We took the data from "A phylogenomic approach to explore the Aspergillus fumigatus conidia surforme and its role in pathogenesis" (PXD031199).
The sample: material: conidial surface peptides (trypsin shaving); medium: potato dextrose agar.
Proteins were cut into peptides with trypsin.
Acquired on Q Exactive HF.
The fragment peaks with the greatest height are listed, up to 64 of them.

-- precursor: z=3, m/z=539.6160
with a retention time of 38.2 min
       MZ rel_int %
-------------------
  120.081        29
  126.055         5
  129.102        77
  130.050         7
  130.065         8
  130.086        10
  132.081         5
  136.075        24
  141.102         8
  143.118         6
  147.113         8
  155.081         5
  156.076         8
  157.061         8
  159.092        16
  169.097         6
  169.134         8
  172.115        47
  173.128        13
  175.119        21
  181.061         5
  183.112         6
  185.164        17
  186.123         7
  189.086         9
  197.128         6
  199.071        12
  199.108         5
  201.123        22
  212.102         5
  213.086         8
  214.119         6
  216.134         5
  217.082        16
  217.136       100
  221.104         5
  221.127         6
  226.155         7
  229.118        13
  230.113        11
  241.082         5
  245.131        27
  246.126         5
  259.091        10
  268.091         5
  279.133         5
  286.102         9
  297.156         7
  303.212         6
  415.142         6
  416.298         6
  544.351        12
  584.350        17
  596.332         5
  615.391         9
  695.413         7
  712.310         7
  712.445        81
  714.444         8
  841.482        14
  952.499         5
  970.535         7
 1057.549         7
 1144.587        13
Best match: MLVESSEEPAQLRK [99%]
PTMs: none
Formula: C68H117N19O24S
Precursor error: +1.4 ppm
Matched intensity: 45%
Backbone bonds with an ion: 11 of 13
Identified fragments:
y1 147.11
y2 303.21
y3 416.30
y4 544.35
y5 615.39
y6 712.45
y7 841.48
y8 970.54
y9 1057.55
y10 1144.59
b2 245.13
y1-H2O 129.10
y1-NH3 130.09
y6-NH3 695.41
a2 217.14
int(PAQ) 297.16